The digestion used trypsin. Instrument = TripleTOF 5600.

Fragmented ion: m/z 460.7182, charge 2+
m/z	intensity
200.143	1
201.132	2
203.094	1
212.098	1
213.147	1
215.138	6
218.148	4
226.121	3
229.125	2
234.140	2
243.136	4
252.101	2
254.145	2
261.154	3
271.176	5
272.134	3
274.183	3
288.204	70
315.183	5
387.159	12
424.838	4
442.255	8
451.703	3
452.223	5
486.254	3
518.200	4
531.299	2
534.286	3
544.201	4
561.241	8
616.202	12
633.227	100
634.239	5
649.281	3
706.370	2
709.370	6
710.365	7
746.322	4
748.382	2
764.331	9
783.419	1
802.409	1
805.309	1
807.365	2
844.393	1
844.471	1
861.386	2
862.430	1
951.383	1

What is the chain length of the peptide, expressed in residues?
7 residues in total.

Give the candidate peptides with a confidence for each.
1) RDDMDLR | high

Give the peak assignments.
y(2)-NH3 at 271.18; b(2) at 272.13; y(2) at 288.20; b(3) at 387.16; precursor-H2O^2 at 451.70; b(4) at 518.20; b(5)-NH3 at 616.20; b(5) at 633.23; b(6) at 746.32; y(6) at 764.33